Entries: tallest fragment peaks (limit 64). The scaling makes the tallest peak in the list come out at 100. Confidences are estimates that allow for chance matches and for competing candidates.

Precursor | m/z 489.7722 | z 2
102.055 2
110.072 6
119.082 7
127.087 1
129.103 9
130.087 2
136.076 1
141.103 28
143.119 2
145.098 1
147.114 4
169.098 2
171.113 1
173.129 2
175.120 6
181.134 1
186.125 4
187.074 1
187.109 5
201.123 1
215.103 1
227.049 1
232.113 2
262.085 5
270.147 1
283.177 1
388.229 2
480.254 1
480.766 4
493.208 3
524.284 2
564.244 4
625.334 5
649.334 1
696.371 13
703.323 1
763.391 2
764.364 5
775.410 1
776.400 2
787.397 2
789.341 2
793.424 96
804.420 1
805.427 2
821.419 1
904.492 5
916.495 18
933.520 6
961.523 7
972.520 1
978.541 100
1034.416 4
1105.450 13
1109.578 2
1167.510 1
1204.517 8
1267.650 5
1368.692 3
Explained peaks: 175.12 y1, 524.28 y4, 625.33 y5, 696.37 y6, 793.42 y7, 283.18 b2, 775.41 y7-H2O, 776.40 y7-NH3, 787.40 b7-NH3, 480.77 precursor-H2O(2+), 978.54 precursor, 270.15 int. PAT, 136.08 imm(Y)
Sequence: K(+57.02)PATSYVR
Confidence: low
Runners-up: (+57.02)-KPATSYVR, very low
Protein match: Large ribosomal subunit protein eL28 (RPL28, P46779)

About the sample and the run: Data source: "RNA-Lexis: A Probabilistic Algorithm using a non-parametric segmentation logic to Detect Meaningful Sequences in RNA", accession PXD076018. Species: Homo sapiens. The enzyme used for digestion was trypsin. The measurements were made on Orbitrap Exploris 480. Where isotope peaks gave a fragment's charge, it was converted to its singly charged m/z.